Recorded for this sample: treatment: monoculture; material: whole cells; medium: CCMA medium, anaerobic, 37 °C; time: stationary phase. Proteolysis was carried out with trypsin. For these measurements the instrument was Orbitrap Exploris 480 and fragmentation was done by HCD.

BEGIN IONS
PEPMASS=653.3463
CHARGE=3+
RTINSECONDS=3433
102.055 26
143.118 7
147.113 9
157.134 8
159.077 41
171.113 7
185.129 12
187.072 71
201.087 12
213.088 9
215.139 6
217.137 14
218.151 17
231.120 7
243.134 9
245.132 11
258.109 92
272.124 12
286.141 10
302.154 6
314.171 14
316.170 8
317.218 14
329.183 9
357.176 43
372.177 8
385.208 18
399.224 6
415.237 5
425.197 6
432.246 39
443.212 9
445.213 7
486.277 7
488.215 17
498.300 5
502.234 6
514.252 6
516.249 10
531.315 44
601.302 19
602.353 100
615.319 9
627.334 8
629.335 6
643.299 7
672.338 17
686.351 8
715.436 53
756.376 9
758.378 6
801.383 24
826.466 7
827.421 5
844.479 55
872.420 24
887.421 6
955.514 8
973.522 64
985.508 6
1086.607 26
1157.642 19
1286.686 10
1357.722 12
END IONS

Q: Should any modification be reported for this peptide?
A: None to report.

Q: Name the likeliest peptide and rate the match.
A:
1. DAAVMLAEALEEIAVDVAK: high

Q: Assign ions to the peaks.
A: 602.353 -> y6, 258.109 -> b3, 187.072 -> b2, 973.522 -> y9, 844.479 -> y8, 715.436 -> y7, 531.315 -> y5, 357.176 -> b4, 159.077 -> a2, 432.246 -> y4, 1086.607 -> y10, 102.055 -> imm. E, 872.420 -> b9, 801.383 -> b8, 1157.642 -> y11, 601.302 -> b6, 385.208 -> internal LAEA, 488.215 -> b5, 218.151 -> y2, 672.338 -> b7, 314.171 -> internal LAE, 317.218 -> y3, 217.137 -> internal ML-28, 201.087 -> internal AE, 185.129 -> internal LA, 1357.722 -> y13, 272.124 -> internal AEA, 245.132 -> internal ML, 1286.686 -> y12, 286.141 -> internal AVD, 329.183 -> a4, 443.212 -> internal EALE, 243.134 -> internal LE, 147.113 -> y1, 316.170 -> internal MLA, 955.514 -> y9-18, 372.177 -> internal LEE, 157.134 -> internal LA-28, 445.213 -> internal MLAE, 171.113 -> internal AV, 143.118 -> internal AV-28, 826.466 -> y8-18, 215.139 -> internal LE-28, 985.508 -> b10, 302.154 -> internal AVM, 399.224 -> internal IAVD, 415.237 -> internal AVML

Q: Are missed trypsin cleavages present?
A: Missed cleavages: none.

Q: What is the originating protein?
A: Archaeal histone B (HMmB, Q6LXK3, Methanococcus maripaludis), residues 24 to 42.